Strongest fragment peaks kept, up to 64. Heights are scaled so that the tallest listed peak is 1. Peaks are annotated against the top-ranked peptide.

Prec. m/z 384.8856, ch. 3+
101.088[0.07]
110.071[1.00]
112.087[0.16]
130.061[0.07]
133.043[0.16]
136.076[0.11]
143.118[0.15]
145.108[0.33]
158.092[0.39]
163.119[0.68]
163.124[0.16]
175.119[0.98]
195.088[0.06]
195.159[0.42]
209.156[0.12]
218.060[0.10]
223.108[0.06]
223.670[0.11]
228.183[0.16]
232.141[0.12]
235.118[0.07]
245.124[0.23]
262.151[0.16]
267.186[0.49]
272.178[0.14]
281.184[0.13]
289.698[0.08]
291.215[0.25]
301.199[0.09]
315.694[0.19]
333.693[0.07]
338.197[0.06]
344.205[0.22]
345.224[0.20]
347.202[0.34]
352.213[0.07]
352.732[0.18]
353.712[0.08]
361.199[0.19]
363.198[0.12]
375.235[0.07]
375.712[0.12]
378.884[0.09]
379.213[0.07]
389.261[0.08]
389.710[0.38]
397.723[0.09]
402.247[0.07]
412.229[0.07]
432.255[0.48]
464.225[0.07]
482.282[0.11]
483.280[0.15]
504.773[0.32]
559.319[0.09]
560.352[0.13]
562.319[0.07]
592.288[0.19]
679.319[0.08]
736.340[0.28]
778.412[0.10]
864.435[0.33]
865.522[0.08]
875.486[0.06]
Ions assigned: 175.119 is y1 +R | 262.151 is y2 +S | 375.235 is y3 +L | 432.255 is y4 +G | 592.288 is y5 +C(cam) | 679.319 is y6 +S | 736.340 is y7 +G | 209.156 is b1^2 +(itraq4)-K(itraq4) | 281.184 is b3^2 +GS | 361.199 is b4^2 +C(cam) | 778.412 is b5 +G | 389.710 is b5^2 | 158.092 is y1-NH3 | 245.124 is y2-NH3 | 272.178 is b3-H2O^2 | 378.884 is p-H2O^3 | 379.213 is p-NH3^3 | 112.087 is immonium R-NH3 | 133.043 is immonium C(cam) | 145.108 is whole tag
Peptide: (itraq4)-K(itraq4)GSC(cam)GLSR
Probability: 0.99
PTMs: an iTRAQ 4-plex tag on the N-terminus, an iTRAQ 4-plex tag on K1 and carbamidomethylation on C4; Molecular formula: C41[13C]6H85N15[15N]2O14S; Calculated monoisotopic mass: 1151.6325 Da; Error: +2.2 ppm; Explained intensity: 38%; Bonds covered: 7 of 7; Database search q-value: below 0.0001; Protein: Glutamine--fructose-6-phosphate aminotransferase [isomerizing] 1 (Gfpt1, P47856); Protein positions: 249-256; Order not fixed by the main ion series: none

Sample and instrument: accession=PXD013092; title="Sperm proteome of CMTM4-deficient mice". The biological material was derived from Mus musculus. The protease used was trypsin. MS instrument: Q Exactive.